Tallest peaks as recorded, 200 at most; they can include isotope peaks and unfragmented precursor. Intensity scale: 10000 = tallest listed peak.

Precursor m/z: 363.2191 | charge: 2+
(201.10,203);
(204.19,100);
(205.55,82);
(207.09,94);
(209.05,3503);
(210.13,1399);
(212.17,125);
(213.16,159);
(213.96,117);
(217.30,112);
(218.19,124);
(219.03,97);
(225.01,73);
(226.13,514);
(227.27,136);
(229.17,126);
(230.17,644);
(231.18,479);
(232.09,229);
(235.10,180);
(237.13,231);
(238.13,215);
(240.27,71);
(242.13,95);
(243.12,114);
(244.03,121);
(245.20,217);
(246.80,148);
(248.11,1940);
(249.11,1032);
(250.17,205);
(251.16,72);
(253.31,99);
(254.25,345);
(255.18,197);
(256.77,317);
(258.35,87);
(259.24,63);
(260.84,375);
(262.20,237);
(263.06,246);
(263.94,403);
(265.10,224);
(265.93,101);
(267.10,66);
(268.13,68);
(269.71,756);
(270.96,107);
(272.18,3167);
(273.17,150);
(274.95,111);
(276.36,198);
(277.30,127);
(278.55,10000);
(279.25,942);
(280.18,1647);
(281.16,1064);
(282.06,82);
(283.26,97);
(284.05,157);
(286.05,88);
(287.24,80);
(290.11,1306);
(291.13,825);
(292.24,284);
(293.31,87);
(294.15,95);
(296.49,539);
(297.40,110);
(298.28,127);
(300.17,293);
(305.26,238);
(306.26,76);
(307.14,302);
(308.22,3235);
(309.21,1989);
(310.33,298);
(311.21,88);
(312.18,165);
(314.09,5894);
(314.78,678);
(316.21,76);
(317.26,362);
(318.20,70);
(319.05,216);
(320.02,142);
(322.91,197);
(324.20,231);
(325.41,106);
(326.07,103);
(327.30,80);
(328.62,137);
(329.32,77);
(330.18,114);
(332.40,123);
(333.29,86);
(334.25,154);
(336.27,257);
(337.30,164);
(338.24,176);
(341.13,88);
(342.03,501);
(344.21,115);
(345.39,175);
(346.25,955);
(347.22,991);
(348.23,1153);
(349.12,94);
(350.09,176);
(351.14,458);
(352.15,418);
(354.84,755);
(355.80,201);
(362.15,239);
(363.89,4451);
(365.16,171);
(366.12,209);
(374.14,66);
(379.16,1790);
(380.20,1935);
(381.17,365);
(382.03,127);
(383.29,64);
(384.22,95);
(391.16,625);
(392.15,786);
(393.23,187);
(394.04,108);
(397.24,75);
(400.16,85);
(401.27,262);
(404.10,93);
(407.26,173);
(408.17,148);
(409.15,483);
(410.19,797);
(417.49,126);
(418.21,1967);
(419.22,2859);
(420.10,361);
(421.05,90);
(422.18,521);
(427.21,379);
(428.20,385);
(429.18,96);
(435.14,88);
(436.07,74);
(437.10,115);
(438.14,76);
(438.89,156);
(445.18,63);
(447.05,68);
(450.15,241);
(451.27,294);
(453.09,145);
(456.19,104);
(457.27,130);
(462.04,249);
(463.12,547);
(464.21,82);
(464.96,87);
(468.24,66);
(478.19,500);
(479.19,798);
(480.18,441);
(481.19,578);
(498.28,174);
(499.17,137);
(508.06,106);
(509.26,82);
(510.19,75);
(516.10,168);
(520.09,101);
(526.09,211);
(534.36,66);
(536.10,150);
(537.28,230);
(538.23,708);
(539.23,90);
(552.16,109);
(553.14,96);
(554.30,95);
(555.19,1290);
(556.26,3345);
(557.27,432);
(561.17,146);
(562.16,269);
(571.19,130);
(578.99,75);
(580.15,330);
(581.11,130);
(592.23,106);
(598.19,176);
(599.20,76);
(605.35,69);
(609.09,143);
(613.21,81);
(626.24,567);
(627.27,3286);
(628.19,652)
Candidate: VAHAVTK (99%)
Formula: C32H56N10O9
Theoretical neutral mass: 724.4232 Da
Mass error: +0.7 ppm
Matched intensity: 31%
Taxon: Bacillus subtilis
Precursor neutral mass: 724.424 Da
Order not shown by the fragments: T6-K7
Assigned peaks:
* 248.11 = y2
* 278.55 = y5 2+
* 280.18 = a3
* 290.11 = b3-H2O
* 308.22 = b3
* 314.09 = y6 2+
* 347.22 = y3
* 379.16 = b4
* 418.21 = y4
* 478.19 = b5
* 537.28 = y5-H2O
* 555.19 = y5

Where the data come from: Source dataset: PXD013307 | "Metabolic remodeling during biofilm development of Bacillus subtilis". The analysed material came from Bacillus subtilis subsp. subtilis NCIB 3610 = ATCC 6051 = DSM 10. Recorded for this sample: strain: NCIB 3610; material: pellicle biofilm cells; time: 28 h. The proteins had been digested by trypsin. Fragmentation | HCD. The fragment scans are low resolution (about ±0.5 m/z).